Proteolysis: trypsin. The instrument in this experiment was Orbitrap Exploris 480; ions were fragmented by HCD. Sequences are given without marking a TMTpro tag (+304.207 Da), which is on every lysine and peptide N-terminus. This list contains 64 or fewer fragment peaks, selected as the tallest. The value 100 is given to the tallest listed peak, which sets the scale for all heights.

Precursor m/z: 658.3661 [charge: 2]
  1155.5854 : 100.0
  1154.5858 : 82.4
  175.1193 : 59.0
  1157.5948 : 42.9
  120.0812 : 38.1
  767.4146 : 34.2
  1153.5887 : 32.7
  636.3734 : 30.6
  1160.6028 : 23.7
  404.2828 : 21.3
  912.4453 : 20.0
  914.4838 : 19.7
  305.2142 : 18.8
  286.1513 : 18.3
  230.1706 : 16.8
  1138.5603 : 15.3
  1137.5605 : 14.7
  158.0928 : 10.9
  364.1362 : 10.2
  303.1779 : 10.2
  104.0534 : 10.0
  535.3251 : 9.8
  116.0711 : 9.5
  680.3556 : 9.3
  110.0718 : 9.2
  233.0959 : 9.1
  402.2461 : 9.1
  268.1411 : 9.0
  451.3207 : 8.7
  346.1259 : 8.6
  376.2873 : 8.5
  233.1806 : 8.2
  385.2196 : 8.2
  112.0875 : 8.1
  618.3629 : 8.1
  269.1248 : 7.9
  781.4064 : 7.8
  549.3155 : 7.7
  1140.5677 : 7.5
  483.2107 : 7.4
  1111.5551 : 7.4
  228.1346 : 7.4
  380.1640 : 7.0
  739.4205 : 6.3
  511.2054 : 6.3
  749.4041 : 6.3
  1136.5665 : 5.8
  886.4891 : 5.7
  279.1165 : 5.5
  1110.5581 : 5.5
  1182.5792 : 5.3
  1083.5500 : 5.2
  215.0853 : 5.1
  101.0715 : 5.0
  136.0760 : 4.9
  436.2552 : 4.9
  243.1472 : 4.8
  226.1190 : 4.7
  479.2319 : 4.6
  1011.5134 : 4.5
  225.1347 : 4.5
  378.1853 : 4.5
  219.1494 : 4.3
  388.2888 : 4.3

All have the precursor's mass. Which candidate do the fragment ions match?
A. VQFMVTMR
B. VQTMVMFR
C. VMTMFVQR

Answer: C (VMTMFVQR).

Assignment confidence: 99%
Assignments: {"y1+": 175.1193, "y2+": 303.1779, "y3+": 402.2461, "y4+": 549.3155, "y5+": 680.3556, "y6+": 781.4064, "y7+": 912.4453, "b1+": 404.2828, "b2+": 535.3251, "b3+": 636.3734, "b4+": 767.4146, "b5+": 914.4838, "y1-NH3+": 158.0928, "y2-NH3+": 286.1513, "y3-NH3+": 385.2196, "b3-H2O+": 618.3629, "b4-H2O+": 749.4041, "a1+": 376.2873, "a4+": 739.4205, "a5+": 886.4891, "MTM-H2O internal": 346.1259, "MTM internal": 364.1362, "MFV internal": 378.1853, "TMF internal": 380.1640, "TMFV internal": 479.2319, "MTMF internal": 511.2054, "imm(Q)": 101.0715, "imm(M)": 104.0534, "imm(R-NH3)": 112.0875, "imm(F)": 120.0812, "cleaved tag": 305.2142}